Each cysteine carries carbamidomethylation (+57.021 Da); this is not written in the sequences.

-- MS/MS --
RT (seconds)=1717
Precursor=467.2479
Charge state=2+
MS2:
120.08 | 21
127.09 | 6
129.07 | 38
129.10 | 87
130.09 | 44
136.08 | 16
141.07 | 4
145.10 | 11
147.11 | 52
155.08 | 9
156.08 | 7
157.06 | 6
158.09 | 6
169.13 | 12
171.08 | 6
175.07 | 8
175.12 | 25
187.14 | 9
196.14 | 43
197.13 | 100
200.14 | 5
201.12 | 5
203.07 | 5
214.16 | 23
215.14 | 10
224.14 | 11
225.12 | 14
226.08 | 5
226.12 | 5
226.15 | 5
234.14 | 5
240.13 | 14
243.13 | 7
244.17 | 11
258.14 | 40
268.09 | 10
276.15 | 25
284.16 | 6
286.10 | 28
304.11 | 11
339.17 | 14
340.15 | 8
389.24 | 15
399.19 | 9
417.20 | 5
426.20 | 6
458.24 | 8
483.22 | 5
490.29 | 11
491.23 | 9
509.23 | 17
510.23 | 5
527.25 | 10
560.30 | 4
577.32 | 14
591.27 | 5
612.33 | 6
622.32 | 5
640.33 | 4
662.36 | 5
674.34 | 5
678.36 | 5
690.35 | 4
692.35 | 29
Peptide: QIDSTLEK
Probability correct: 0.99
PTMs: none
Precursor error: -0.2 ppm
Backbone bonds with an ion: 6 of 7
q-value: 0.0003
Measured neutral mass: 932.481 Da
Marked peaks: 129.10 [y1-H2O]; 130.09 [y1-NH3]; 147.11 [y1]; 214.16 [a2]; 224.14 [b2-H2O]; 225.12 [b2-NH3]; 258.14 [y2-H2O]; 276.15 [y2]; 286.10 [int. DST-H2O]; 304.11 [int. DST]; 339.17 [b3-H2O]; 340.15 [b3-NH3]; 389.24 [y3]; 417.20 [int. IDST]; 426.20 [b4-H2O]; 458.24 [precursor-H2O++]; 490.29 [y4]; 527.25 [b5-H2O]; 577.32 [y5]; 640.33 [b6-H2O]; 674.34 [y6-H2O]; 692.35 [y6]

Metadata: Species of origin: Treponema denticola ATCC 35405. Sample details: strain: ATCC 35405. Protein digestion was performed with trypsin. The data come from Q Exactive.